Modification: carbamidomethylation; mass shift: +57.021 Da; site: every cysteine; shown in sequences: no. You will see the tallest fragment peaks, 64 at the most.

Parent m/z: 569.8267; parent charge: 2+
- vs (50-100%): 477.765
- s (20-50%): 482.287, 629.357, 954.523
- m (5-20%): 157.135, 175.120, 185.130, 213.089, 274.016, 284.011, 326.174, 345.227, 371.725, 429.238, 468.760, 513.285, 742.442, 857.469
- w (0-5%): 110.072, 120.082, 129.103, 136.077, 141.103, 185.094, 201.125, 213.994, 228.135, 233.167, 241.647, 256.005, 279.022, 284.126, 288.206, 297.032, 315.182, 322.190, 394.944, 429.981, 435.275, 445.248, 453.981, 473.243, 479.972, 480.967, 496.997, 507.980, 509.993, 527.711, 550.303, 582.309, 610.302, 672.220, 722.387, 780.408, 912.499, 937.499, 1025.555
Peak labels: [(175.120, "y1 +R"), (288.206, "y2 +L"), (345.227, "y3 +G"), (482.287, "y4 +H"), (629.357, "y5 +F"), (315.182, "y5²⁺"), (742.442, "y6 +L"), (371.725, "y6²⁺"), (857.469, "y7 +D"), (429.238, "y7²⁺"), (954.523, "y8 +P"), (477.765, "y8²⁺"), (1025.555, "y9 +A"), (513.285, "y9²⁺"), (185.130, "b2 +LA"), (937.499, "y8-NH3"), (468.760, "y8-H2O²⁺"), (157.135, "a2"), (185.094, "int PD-CO"), (213.089, "int PD"), (284.126, "int APD"), (326.174, "int PDL"), (473.243, "int PDLF"), (610.302, "int PDLFH"), (110.072, "imm(H)"), (120.082, "imm(F)")]
Candidate: LAPDLFHGLR [0.99]
Bond coverage: 9 of 9
Measured neutral mass: 1137.639 Da
Order not shown by the fragments: none

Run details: The biological material was derived from Homo sapiens. Frag. method: HCD.